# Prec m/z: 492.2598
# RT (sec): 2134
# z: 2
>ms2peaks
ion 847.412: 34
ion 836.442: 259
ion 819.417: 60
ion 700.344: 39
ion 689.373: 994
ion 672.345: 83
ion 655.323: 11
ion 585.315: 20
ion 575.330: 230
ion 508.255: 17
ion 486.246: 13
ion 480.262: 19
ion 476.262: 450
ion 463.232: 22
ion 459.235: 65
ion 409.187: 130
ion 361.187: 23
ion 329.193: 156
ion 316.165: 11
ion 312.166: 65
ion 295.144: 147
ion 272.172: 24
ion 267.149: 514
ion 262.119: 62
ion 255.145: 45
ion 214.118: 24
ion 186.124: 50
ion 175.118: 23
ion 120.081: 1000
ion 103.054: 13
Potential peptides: {"FFNVFGPR": "confident, 99%"}
Modified residues: none
Explained intensity: 97%
From protein: NAD-dependent epimerase/dehydratase (Amuc_0029, B2UL87)
Residues: 167-174
Fragment matches: 120.081 is Imm-F, 175.118 is y_1, 186.124 is int. NV-CO, 214.118 is int. NV, 255.145 is y_2-NH3, 262.119 is int. FN, 267.149 is a_2, 272.172 is y_2, 295.144 is b_2, 312.166 is y_3-NH3, 329.193 is y_3, 361.187 is int. FNV, 409.187 is b_3, 459.235 is y_4-NH3, 476.262 is y_4, 480.262 is a_4, 508.255 is b_4, 575.330 is y_5, 655.323 is b_5, 672.345 is y_6-NH3, 689.373 is y_6, 819.417 is y_7-NH3, 836.442 is y_7

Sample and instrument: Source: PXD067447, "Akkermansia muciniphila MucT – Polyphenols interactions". The sample was obtained from Akkermansia muciniphila ATCC BAA-835. Recorded for this sample: strain: MucT (ATCC BAA-835); material: cells; medium: basal medium; treatment: vehicle control; time: 21 h. Cleaved with trypsin. Instrument = Orbitrap Exploris 480; fragmentation = HCD.